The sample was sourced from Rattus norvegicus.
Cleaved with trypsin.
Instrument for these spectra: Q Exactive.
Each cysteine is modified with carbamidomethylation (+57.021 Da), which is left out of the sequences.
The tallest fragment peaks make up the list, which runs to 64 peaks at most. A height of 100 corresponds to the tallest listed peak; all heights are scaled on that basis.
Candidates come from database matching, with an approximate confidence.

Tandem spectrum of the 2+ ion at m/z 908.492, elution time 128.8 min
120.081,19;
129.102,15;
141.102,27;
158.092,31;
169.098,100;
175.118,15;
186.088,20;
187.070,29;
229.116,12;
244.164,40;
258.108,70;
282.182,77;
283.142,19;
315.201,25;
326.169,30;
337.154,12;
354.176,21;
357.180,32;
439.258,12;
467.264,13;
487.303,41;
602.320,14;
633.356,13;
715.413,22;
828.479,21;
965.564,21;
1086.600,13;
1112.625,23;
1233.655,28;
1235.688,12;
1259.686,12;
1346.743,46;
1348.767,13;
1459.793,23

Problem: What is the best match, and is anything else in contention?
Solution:
1) DAAVLSFFHILN[Deamidated]GAALR - 0.99

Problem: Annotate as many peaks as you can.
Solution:
b_3+	258.108
y_12+	1346.743
y_5+	487.303
b_4+	357.180
y_1-NH3+	158.092
b_2+	187.070
y_10+	1112.625
y_13+	1459.793
y_7+	715.413
y_8+	828.479
y_9+	965.564
Imm-F	120.081
y_1+	175.118
y_6+	602.320
int. LN[Deamidated]	229.116
y_11+	1259.686

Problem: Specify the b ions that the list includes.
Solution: b2, b3 and b4.

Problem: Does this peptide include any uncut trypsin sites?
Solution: The peptide contains none.

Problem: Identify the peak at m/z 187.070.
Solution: m/z 187.070 is identified as b_2+, representing the first 2 residues (DA), charge 1+.

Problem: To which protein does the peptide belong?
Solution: Leucine-rich PPR motif-containing protein, mitochondrial (Lrpprc, Q5SGE0), residues 782 to 798.